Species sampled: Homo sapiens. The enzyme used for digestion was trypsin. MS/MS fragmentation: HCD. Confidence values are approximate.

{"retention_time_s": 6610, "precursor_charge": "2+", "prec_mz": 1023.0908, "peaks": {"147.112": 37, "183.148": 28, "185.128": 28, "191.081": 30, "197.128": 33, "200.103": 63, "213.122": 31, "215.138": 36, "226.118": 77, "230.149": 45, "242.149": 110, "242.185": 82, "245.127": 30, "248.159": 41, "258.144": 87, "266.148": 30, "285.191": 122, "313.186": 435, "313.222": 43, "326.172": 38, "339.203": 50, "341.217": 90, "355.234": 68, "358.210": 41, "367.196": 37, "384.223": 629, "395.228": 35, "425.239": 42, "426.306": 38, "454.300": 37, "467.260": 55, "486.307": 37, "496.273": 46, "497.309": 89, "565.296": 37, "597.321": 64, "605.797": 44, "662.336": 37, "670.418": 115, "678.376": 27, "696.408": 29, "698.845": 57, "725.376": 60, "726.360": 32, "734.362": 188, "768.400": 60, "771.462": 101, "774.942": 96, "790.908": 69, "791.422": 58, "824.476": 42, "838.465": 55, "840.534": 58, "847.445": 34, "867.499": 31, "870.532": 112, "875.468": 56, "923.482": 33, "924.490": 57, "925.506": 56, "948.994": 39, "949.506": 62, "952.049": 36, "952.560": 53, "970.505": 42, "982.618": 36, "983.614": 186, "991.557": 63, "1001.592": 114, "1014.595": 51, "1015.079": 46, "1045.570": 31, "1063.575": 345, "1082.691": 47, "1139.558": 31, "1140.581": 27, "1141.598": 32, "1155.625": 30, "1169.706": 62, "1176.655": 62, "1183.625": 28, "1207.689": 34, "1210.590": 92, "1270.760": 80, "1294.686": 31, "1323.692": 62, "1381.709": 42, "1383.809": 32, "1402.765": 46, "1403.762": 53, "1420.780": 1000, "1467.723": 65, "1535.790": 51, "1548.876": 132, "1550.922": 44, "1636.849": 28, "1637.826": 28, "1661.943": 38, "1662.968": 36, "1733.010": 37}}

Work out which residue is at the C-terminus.
It is lysine (K).

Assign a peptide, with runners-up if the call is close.
[Carbamyl]-VGIALKPFLPQLQTTFTK, probability 99%

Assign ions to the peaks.
mz,ion
1420.780,y12
384.223,b4
313.186,b3
1063.575,y9
1548.876,y13
285.191,a3
242.149,int QL
774.942,y13++
497.309,b5
242.185,int LK
226.118,int PQ
355.234,int GIAL
597.321,y5
200.103,b2
949.506,y8-NH3
1176.655,y10
725.376,y6
838.465,y7
467.260,int PQLQ
1403.762,y12-NH3
339.203,int LPQ
1402.765,y12-H2O
496.273,y4
230.149,y2-H2O
313.222,int ALK
248.159,y2
358.210,int PFL
426.306,int IALK
1661.943,y14
1733.010,y15
147.112,y1
486.307,int LKPF
952.049,y17++
395.228,y3
1045.570,y9-H2O
245.127,int PF
696.408,int PFLPQL
185.128,int IA

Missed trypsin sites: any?
It has none.

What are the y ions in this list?
y1, y2, y3, y4, y5, y6, y7, y9, y10, y12, y13, y14, y15 and y17.

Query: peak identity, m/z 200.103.
m/z 200.103 = b2; the first 2 residues (VG), charge 1+.

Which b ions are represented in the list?
b2, b3, b4 and b5.